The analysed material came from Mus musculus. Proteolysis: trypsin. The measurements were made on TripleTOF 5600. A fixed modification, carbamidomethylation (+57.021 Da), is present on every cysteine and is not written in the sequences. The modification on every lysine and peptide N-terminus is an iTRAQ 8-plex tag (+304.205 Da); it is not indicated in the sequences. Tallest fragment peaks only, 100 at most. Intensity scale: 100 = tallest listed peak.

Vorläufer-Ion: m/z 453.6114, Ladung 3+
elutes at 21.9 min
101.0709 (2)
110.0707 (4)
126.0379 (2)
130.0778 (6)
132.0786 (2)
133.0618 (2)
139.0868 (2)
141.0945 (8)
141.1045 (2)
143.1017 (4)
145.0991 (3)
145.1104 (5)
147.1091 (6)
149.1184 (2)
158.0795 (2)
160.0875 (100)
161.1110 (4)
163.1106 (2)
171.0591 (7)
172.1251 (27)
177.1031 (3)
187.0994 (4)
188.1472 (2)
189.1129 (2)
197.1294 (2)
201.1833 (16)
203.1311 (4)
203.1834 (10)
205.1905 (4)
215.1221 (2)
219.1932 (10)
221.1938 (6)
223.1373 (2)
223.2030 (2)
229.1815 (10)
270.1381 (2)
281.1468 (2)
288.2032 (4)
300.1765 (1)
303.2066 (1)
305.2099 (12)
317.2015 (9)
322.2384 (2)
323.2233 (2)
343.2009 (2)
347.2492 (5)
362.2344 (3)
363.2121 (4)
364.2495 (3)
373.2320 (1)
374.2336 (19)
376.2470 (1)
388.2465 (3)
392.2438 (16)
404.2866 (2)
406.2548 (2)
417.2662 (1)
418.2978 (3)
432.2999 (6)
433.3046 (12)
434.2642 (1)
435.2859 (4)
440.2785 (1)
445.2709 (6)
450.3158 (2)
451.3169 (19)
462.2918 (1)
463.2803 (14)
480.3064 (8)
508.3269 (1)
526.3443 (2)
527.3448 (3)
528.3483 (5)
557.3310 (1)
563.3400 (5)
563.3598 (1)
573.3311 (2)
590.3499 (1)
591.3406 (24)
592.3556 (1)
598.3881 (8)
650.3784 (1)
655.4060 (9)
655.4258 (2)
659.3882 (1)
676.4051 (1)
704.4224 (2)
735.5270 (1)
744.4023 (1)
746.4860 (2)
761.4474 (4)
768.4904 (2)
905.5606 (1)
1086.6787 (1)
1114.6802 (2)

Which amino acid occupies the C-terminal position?
That is lysine (K).

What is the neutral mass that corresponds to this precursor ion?
The neutral mass is 1357.812 Da, from (m/z − 1.00728) × 3.

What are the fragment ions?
[(101.07, "Q immonium"), (305.21, "intact tag"), (364.25, "a1"), (392.24, "b1"), (433.30, "y1-H2O"), (435.29, "a2"), (445.27, "b2-H2O"), (451.32, "y1"), (463.28, "b2"), (563.34, "a3"), (573.33, "b3-H2O"), (591.34, "b3"), (598.39, "y2"), (655.41, "y3"), (704.42, "b4"), (761.45, "b5"), (768.49, "y4")]

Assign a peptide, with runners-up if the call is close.
- SAQLGFK - near certain

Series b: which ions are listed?
b1, b2, b3, b4 and b5.